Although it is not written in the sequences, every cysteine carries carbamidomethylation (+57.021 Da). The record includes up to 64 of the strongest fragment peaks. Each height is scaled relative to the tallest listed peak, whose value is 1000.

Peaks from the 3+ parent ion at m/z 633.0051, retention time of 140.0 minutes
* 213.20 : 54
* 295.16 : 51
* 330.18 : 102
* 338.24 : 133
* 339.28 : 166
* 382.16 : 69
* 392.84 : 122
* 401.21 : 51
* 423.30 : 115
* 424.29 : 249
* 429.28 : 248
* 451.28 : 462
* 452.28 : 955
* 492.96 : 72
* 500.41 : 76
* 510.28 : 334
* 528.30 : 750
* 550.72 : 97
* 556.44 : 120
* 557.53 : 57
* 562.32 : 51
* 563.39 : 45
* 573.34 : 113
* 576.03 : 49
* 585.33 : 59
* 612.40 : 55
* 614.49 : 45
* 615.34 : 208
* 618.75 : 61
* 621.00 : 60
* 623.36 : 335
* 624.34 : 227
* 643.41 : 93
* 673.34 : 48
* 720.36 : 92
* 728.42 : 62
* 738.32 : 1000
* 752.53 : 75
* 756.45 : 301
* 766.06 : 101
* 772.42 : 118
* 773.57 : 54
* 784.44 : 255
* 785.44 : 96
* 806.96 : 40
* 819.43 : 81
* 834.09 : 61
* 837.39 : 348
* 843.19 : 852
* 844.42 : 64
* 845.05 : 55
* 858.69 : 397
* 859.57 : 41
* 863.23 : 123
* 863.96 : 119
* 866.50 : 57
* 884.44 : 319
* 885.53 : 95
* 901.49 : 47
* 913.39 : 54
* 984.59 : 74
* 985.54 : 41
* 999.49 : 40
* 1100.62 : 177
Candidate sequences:
#1 VLPSFEVIVEPTEKFY - fairly confident, 90%
Mods: none
Calculated monoisotopic mass: 1895.9921 Da
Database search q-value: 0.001
Observed mass: 1895.993 Da
Annotated peaks:
- 213.20: b2
- 392.84: y6²⁺
- 492.96: b9²⁺
- 673.34: b6
- 772.42: b7
- 773.57: b7 13C
- 784.44: y6
- 785.44: y6 13C
- 843.19: y14²⁺
- 858.69: b15²⁺
- 913.39: y7
- 984.59: b9
- 985.54: b9 13C

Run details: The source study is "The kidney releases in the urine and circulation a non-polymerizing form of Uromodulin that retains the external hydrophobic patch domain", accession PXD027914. Sample: Homo sapiens. Sample conditions: method: Orbitrap Fusion Lumos, chymotrypsin digest, CID. Protein cleavage by chymotrypsin. For these spectra the fragmentation method was CID. The fragment scans are low resolution (about ±0.5 m/z).